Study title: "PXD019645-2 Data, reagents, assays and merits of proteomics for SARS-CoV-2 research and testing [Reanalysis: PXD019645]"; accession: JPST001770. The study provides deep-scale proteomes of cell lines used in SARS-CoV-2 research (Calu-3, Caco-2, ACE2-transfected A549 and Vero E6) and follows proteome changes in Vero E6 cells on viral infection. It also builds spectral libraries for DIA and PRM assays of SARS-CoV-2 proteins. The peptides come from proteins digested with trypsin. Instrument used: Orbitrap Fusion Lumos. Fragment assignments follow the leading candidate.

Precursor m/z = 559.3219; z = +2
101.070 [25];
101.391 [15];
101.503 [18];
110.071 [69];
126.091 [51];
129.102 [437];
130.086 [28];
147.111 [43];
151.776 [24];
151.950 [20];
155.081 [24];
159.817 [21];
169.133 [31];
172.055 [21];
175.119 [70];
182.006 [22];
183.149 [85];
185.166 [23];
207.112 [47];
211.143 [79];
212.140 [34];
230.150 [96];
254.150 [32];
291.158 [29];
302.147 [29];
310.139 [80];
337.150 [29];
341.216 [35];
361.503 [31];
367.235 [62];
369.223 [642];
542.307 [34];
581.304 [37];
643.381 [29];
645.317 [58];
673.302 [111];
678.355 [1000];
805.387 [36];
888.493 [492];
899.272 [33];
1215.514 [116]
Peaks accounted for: 175.119 is y1 | 369.223 is y3 | 581.304 is y5 | 291.158 is y5++ | 678.355 is y6 | 888.493 is y8 | 230.150 is b2 | 212.140 is b2-H2O | 183.149 is int. PL-CO | 211.143 is int. PL | 310.139 is int. PPD
Possible peptides:
* TKPLPPDPPR	95%
PTMs: none | Elemental formula: C51H84N14O14 | Theoretical neutral mass: 1116.6291 Da | Matched intensity: 63% | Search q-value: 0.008 | Residues whose order the peaks leave open: T1-K2, P3-L4, P6-D7